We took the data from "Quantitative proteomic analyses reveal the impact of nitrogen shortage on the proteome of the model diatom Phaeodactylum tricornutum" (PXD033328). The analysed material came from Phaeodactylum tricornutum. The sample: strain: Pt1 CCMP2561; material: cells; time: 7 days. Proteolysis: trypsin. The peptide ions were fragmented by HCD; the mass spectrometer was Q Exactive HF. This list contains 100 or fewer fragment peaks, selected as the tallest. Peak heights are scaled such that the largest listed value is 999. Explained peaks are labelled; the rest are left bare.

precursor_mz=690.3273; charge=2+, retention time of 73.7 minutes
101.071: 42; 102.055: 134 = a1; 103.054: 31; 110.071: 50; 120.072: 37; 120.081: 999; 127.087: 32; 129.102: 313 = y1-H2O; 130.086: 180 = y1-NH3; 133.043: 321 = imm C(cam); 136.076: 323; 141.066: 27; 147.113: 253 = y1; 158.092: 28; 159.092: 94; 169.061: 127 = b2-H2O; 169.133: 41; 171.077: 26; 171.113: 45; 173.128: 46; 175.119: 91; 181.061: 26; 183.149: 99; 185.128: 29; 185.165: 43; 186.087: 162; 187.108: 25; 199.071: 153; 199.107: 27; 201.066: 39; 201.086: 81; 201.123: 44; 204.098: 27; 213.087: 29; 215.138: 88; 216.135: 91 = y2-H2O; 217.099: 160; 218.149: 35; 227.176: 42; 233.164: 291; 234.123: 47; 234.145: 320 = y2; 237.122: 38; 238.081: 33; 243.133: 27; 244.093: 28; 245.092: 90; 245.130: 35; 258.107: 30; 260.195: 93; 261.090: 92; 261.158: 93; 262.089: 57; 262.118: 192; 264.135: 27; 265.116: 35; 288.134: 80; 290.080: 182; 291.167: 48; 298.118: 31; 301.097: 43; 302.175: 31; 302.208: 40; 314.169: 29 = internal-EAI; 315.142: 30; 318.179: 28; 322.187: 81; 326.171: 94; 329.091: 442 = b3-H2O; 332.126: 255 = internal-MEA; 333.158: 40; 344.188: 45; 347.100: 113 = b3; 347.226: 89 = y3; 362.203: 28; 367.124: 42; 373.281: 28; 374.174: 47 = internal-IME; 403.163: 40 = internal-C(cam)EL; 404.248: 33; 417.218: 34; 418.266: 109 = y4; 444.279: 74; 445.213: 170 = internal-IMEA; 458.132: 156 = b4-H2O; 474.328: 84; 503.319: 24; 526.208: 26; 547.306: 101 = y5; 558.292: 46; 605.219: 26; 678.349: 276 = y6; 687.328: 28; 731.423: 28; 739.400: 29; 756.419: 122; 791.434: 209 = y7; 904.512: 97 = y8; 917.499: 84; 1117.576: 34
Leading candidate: EGC(cam)ELIMEAISK
Estimated confidence: 0.90
Modified residues: carbamidomethylation on C3
Molecular formula: C57H98N14O21S2
Explained intensity: 40%
Bond coverage: 9 of 11
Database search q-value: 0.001
Protein: phosphopyruvate hydratase (Q5WQL9)
Position in protein: 206-217